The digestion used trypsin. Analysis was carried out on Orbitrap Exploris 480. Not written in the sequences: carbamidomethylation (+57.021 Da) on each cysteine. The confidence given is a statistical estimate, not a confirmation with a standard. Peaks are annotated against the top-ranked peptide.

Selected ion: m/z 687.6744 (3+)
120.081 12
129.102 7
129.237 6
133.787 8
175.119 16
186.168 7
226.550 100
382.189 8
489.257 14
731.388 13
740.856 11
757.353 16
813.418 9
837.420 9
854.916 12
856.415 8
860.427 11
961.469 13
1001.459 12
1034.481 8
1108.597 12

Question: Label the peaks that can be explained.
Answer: y1 +R 175.119, y3 +WQ 489.257, y5 +EL 731.388, y6 +E 860.427, y7 +T 961.469, b3 +MLH 382.189, b6 +PFM 757.353, b8 +PF 1001.459, imm(F) 120.081

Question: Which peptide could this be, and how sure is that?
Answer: MLHPFMPFVTEELWQR (confidence 99%)

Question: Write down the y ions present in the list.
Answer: y1, y3, y5, y6 and y7.

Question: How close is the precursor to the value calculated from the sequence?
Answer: The theoretical m/z is 687.6743, which gives an error of +0.1 ppm.

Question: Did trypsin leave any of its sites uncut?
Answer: Zero.